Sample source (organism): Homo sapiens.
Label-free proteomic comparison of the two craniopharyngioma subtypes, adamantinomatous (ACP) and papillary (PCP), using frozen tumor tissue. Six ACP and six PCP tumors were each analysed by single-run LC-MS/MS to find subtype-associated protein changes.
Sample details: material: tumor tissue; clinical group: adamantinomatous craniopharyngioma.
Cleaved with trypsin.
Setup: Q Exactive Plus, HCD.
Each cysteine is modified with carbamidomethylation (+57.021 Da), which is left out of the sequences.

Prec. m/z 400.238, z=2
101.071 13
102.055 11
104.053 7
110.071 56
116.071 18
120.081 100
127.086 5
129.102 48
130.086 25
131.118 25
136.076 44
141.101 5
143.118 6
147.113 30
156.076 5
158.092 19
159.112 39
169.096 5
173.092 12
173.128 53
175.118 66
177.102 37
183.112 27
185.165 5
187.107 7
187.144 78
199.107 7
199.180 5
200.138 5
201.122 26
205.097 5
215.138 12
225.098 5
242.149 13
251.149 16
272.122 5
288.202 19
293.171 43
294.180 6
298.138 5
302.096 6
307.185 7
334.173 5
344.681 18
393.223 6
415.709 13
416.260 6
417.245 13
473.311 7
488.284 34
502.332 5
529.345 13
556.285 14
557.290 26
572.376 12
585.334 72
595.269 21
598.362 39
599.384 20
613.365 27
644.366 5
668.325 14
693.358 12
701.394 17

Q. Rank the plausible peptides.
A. TLPAELR - 0.98

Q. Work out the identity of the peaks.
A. 102.055 immonium E | 158.092 y1-NH3 | 175.118 y1 | 187.144 a2 | 215.138 b2 | 288.202 y2 | 293.171 y5++ | 294.180 b3-H2O | 298.138 int(PAE) | 417.245 y3 | 488.284 y4 | 585.334 y5